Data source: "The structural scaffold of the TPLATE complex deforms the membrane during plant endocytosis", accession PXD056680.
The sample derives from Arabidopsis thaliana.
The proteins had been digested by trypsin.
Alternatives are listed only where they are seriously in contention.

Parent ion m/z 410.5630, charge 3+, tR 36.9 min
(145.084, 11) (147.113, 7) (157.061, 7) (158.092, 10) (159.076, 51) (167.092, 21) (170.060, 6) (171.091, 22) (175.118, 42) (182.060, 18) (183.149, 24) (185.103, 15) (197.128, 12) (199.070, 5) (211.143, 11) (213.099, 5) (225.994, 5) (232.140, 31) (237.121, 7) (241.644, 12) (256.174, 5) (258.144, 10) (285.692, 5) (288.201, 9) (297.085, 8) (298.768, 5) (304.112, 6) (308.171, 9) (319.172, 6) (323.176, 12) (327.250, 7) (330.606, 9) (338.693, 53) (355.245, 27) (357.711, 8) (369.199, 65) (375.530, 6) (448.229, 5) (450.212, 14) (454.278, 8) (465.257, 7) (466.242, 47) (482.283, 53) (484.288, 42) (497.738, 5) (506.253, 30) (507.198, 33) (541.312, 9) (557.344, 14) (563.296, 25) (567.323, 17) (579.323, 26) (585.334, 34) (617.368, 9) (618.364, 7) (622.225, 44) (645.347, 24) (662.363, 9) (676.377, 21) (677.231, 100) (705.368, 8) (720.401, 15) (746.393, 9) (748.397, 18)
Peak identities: 175.118 is y1; 369.199 is y2; 185.103 is y2(2+); 482.283 is y3; 241.644 is y3(2+); 645.347 is y4; 323.176 is y4(2+); 746.393 is y5; 256.174 is b2; 355.245 is b3; 484.288 is b4; 585.334 is b5; 748.397 is b6; 158.092 is y1-NH3; 465.257 is y3-NH3; 567.323 is b5-H2O; 327.250 is a3; 720.401 is a6
Hits:
  RVVETYIH[Carbamidomethyl]R: 0.75
Precursor neutral mass: 1228.667 Da